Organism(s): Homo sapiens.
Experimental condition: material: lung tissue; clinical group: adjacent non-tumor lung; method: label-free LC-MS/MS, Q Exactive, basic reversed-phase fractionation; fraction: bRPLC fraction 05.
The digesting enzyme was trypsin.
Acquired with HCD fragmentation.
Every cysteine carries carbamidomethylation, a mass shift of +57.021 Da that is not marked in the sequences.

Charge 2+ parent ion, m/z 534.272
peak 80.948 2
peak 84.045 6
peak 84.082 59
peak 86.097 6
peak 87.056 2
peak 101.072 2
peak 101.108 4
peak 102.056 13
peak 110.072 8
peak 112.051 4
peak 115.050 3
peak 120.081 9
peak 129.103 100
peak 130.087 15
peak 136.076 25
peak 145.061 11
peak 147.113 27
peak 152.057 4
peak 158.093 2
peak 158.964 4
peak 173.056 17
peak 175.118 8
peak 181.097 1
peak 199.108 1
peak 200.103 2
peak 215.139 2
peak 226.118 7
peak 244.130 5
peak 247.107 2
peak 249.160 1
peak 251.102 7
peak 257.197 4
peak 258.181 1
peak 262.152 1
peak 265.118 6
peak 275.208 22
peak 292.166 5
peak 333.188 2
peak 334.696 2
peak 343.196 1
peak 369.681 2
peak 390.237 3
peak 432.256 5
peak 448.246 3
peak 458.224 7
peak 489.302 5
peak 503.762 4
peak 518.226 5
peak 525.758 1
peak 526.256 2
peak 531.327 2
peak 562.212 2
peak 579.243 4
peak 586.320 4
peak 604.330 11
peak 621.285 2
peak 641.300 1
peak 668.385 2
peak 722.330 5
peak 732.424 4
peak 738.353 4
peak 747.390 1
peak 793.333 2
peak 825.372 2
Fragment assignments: immonium E-H2O 84.05 | immonium K-NH3 84.08 | immonium K 101.11 | immonium E 102.06 | y1-H2O 129.10 | y1-NH3 130.09 | immonium Y 136.08 | a1 145.06 | y1 147.11 | b1 173.06 | y2-H2O 257.20 | y2-NH3 258.18 | y2 275.21 | internal-KDV 343.20 | y3 390.24 | y7(2+) 448.25 | internal-KDVD 458.22 | y4 489.30 | p-NH3(2+) 525.76 | p-NH3(2+) 13C 526.26 | b4-NH3 562.21 | b4 579.24 | y5-H2O 586.32 | y5 604.33 | y6 732.42 | b6 793.33
Proposed peptide: [Carbamyl]-EYKDVDKK (high, 99%)
Formula: C46H74N12O17
Calculated monoisotopic mass: 1066.5295 Da
Explained intensity: 73%
Bond coverage: 7 of 7
Protein's organism: Homo sapiens
Neutral mass: 1066.529 Da